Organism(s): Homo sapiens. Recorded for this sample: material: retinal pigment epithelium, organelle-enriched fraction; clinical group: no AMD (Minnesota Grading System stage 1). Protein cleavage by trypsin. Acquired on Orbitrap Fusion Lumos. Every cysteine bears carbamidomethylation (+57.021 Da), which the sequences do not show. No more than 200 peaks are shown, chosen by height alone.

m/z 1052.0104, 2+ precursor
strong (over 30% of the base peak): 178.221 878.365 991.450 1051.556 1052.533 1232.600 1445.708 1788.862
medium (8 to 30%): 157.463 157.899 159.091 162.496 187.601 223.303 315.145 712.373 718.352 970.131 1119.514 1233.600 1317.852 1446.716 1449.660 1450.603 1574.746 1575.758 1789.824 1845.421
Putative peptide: WQTLEGGVLQLCPDTETR [probable]
Molecular formula: C90H143N25O31S; Explained intensity: 47%; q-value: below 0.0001; Taxon: Homo sapiens
Marked peaks: immonium W at 159.091; b2 at 315.145; y7 at 878.365; y8 at 991.450; y9 at 1119.514; y10 at 1232.600; y10 isotope at 1233.600; y13 at 1445.708; y13 isotope at 1446.716; y14 at 1574.746; y14 isotope at 1575.758; y16 at 1788.862